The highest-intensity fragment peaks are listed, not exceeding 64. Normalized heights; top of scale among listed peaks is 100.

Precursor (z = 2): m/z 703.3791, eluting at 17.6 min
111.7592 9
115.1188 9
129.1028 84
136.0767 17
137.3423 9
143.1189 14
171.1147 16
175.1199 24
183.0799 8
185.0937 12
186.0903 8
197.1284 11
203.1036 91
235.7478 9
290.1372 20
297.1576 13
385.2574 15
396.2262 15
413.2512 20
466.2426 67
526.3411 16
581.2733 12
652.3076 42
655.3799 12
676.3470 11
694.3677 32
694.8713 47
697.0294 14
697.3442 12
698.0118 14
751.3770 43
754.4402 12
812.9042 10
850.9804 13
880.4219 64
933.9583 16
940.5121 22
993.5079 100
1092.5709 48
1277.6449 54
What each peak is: 175.12 y1+, 466.24 y4+, 581.27 y5+, 652.31 y6+, 751.38 y7+, 880.42 y8+, 993.51 y9+, 1092.57 y10+, 1277.64 y12+, 413.25 b4+, 526.34 b5+, 655.38 b6+, 754.44 b7+, 940.51 b9+, 297.16 b3-NH3+, 396.23 b4-NH3+, 385.26 a4+, 694.37 p-H2O++, 694.87 p-NH3++, 143.12 internal-VA-CO, 171.11 internal-VA, 136.08 immonium Y
Likeliest peptide: KGQVLEVADGYAR (high)
Molecular formula: C61H100N18O20 | Calculated monoisotopic mass: 1404.7361 Da | Mass error: +5.3 ppm | Source protein: Large ribosomal subunit protein bL9 (rplI, A0A8S0Y1P9) | Species: Acididesulfobacillus acetoxydans | Observed mass: 1404.744 Da | Residues whose order the peaks leave open: G2-Q3, G10-A12

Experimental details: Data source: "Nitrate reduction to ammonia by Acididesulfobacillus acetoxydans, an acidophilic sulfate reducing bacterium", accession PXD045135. The sample is from Acididesulfobacillus acetoxydans. Recorded for this sample: strain: DSM 29876; material: cells; medium: anoxic basal medium with glycerol and yeast extract; time: mid-exponential phase; treatment: sulfate as electron acceptor (20 mM sulfate). enzyme=trypsin. MS/MS on Orbitrap Exploris 480, fragmentation by HCD.